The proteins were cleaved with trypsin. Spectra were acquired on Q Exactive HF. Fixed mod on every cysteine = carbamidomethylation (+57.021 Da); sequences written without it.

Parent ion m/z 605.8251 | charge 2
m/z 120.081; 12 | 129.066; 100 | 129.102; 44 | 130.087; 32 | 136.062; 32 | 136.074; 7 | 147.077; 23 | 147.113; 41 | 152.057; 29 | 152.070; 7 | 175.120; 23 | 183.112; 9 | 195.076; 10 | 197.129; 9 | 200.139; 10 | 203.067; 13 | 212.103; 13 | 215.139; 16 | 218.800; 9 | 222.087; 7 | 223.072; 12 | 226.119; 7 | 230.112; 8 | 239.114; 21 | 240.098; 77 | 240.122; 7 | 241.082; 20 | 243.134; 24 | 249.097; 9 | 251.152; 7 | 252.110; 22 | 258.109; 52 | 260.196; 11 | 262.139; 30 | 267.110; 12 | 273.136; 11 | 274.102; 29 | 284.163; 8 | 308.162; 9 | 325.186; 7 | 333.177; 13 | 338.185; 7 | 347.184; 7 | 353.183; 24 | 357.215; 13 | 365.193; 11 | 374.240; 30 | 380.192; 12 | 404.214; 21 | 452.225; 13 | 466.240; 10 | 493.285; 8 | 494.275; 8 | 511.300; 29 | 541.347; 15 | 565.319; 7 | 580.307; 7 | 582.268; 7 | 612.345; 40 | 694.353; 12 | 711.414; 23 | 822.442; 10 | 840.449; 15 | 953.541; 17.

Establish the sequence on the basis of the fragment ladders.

Precursor neutral mass is 1209.636 Da (m/z 605.8251, charge state 2+).

y ladder (C-terminus first), start = water + proton (19.018):
y1 147.113: +128.095 = K
y2 260.196: +113.083 = L/I
y3 374.240: +114.044 = N
y4 511.300: +137.060 = H
y5 612.345: +101.045 = T
y6 711.414: +99.069 = V
y7 840.449: +129.035 = E
y8 953.541: +113.092 = L/I
Delta mass, final y ion to intact peptide (MH+): 257.10 = perhaps A + W, or C(+57.02) + P, or E + Q (order unknown)

Reading, N- to C-terminus: <257.10>LEVTHNLK (unresolved stretches are given as masses). Mass does not tell L from I, so L stands for either.

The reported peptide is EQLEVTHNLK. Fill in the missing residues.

257.10 Da is EQ, whose residues add up to 257.101.
The whole peptide comes to 1209.635 Da, against 1209.636 measured.

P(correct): 99%
Assignments: 129.102 [y(1)-H2O]; 130.087 [y(1)-NH3]; 147.113 [y(1)]; 230.112 [a(2)]; 240.098 [b(2)-H2O]; 241.082 [b(2)-NH3]; 258.109 [b(2)]; 260.196 [y(2)]; 353.183 [b(3)-H2O]; 357.215 [y(3)-NH3]; 365.193 [int(HNL)]; 374.240 [y(3)]; 452.225 [int(VTHN)]; 466.240 [int(THNL)]; 493.285 [y(4)-H2O]; 494.275 [y(4)-NH3]; 511.300 [y(4)]; 612.345 [y(5)]; 711.414 [y(6)]; 822.442 [y(7)-H2O]; 840.449 [y(7)]; 953.541 [y(8)]